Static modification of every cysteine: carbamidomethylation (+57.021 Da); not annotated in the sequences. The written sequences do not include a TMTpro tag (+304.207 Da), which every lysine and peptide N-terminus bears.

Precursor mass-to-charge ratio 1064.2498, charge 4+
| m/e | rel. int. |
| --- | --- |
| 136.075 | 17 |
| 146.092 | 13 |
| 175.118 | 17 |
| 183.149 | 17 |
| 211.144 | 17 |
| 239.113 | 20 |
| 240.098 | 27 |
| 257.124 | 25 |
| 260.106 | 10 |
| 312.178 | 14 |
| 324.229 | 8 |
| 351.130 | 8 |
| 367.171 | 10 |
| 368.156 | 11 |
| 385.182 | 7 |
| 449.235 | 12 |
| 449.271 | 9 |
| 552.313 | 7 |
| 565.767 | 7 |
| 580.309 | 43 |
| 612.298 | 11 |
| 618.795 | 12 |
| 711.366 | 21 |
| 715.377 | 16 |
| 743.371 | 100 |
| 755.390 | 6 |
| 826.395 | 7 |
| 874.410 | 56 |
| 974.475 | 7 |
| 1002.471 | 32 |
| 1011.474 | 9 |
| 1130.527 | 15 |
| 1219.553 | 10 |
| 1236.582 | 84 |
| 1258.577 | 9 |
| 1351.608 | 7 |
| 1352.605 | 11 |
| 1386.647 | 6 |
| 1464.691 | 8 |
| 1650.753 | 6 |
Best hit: GSMYMQQQQPLLSTQDFNMAADIDPQNADVYHHR
Confidence in the match: 0.99
PTMs: only the fixed ones; Chemical formula: C176[13C]7H278N50[15N]2O59S3; Precursor error: +0.3 ppm; Matched intensity: 85%; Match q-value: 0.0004; Protein match: Mitochondrial import receptor subunit TOM70 (TOMM70, O94826); Protein positions: 374-407; Observed mass: 4252.970 Da; Order not shown by the fragments: G1-S2, P10-A20, A21-D22, P25-Q26, N27-A28
Peak identities: 175.118: y1 | 312.178: y2 | 449.235: y3 | 612.298: y4 | 711.366: y5 | 826.395: y6 | 1011.474: y8 | 1236.582: y10 | 618.795: y10²⁺ | 1351.608: y11 | 1464.691: y12 | 1650.753: y14 | 449.271: b2 | 580.309: b3 | 743.371: b4 | 874.410: b5 | 1002.471: b6 | 1130.527: b7 | 1258.577: b8 | 1386.647: b9 | 1219.553: y10-NH3 | 552.313: a3 | 715.377: a4 | 974.475: a6 | 183.149: int(PL-CO) | 211.144: int(PL) | 257.124: int(QQ) | 260.106: int(MQ) | 324.229: int(PLL) | 385.182: int(QQQ) | 136.075: imm(Y)

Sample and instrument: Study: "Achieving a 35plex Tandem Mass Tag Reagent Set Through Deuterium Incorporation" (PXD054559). Origin (species): Homo sapiens. The sample: material: cells. The proteins were cleaved with trypsin. Peptide fragmentation: HCD.